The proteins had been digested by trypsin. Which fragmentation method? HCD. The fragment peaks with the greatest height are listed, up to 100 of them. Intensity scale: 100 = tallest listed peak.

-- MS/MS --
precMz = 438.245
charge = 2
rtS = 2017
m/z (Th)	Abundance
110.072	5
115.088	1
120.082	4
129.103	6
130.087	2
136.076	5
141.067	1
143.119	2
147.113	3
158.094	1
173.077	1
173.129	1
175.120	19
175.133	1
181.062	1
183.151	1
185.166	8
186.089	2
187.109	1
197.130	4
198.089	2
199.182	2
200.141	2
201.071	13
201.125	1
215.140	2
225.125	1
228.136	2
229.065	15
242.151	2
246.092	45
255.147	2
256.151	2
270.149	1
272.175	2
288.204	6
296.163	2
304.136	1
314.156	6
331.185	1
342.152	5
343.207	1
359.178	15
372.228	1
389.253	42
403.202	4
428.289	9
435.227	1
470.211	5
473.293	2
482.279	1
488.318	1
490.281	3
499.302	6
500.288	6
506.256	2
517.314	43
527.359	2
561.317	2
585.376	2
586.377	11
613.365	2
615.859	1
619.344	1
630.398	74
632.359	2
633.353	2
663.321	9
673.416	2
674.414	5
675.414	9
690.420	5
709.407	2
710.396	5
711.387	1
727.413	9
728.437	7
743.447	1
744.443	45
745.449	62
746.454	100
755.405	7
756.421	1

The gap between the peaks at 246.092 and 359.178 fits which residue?
A difference of 113.086 is observed; it matches leucine or isoleucine (L/I), residue mass 113.084.

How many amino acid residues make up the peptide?
Its length is 7 residues.

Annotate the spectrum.
158.094 (y1-NH3+), 175.120 (y1+), 197.130 (internal TL-H2O), 200.141 (internal NL-CO), 215.140 (internal TL), 228.136 (internal NL), 229.065 (b2-NH3+), 242.151 (internal LQ), 246.092 (b2+), 288.204 (y2+), 331.185 (a3+), 342.152 (b3-NH3+), 359.178 (b3+), 372.228 (y3-NH3+), 389.253 (y3+), 470.211 (b4-NH3+), 499.302 (y4-H2O+), 500.288 (y4-NH3+), 517.314 (y4+), 613.365 (y5-NH3+), 630.398 (y5+), 727.413 (y6-NH3+), 744.443 (y6+)

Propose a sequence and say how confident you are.
MNLQTLR (confidence 0.99)

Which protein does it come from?
HLA class I histocompatibility antigen, alpha chain G (HLA-G, P17693), residues 100 to 106.

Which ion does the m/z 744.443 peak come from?
That's y6+ at m/z 744.443, in other words the last 6 residues (NLQTLR), charge 1+.

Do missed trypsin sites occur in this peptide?
None were missed.

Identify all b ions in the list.
b2 and b3.